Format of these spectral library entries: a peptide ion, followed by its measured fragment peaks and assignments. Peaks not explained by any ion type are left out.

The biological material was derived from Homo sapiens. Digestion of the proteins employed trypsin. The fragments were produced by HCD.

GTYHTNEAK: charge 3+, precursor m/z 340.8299
(102.056,118) (immonium E)
(110.072,809) (immonium H)
(129.103,803) (y(1)-H2O)
(130.087,501) (y(1)-NH3)
(131.082,726) (a(2))
(136.076,558) (immonium Y)
(141.066,76) (b(2)-H2O)
(147.113,558) (y(1))
(159.077,365) (b(2))
(200.140,61) (y(2)-H2O)
(216.099,134) (int TN)
(218.151,962) (y(2))
(273.135,301) (y(5)-NH3^2)
(301.129,1000) (int YH)
(329.183,114) (y(3)-H2O)
(347.196,79) (y(3))
(350.176,961) (y(6)^2)
(402.182,75) (int TYH)
(416.177,67) (int TNEA)
(422.702,363) (y(7)-H2O^2)
(431.708,371) (y(7)^2)
(444.211,82) (y(4)-NH3)
(461.238,229) (y(4))
(482.201,110) (int HTNE)
(516.224,58) (int YHTN)
(544.274,64) (y(5)-H2O)
(562.284,885) (y(5))
(699.349,254) (y(6))
Est. probability: 0.99

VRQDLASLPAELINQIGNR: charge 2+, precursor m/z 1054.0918
(101.072,46) (immonium Q)
(157.109,22) (y(1)-H2O)
(175.120,186) (y(1))
(239.151,107) (b(2)-NH3)
(256.177,107) (b(2))
(346.184,67) (y(3))
(384.237,37) (b(3))
(442.242,19) (y(4)-NH3)
(459.269,55) (y(4))
(482.238,40) (b(4)-NH3)
(499.264,1000) (b(4))
(570.302,23) (y(5)-NH3)
(587.329,46) (y(5))
(595.323,39) (b(5)-NH3)
(612.348,129) (b(5))
(666.360,34) (b(6)-NH3)
(683.386,83) (b(6))
(684.345,38) (y(6)-NH3)
(701.371,65) (y(6))
(770.419,53) (b(7))
(814.457,44) (y(7))
(855.507,65) (a(8))
(866.477,40) (b(8)-NH3)
(883.503,307) (b(8))
(927.541,120) (y(8))
(996.039,20) (y(18)-NH3^2)
(1045.085,143) (p-H2O^2)
(1045.577,562) (p-NH3^2)
(1051.597,20) (b(10))
(1180.636,180) (b(11))
(1207.650,57) (y(11)-NH3)
(1224.674,490) (y(11))
(1293.723,59) (b(12))
(1337.761,75) (y(12))
(1406.804,42) (b(13))
(1407.805,45) (b(13) M+1)
(1424.789,69) (y(13))
(1495.827,76) (y(14))
(1520.846,23) (b(14))
(1608.913,363) (y(15))
(1851.999,49) (y(17))
(1933.063,21) (b(18))
(1934.067,39) (b(18) M+1)
Est. probability: 0.99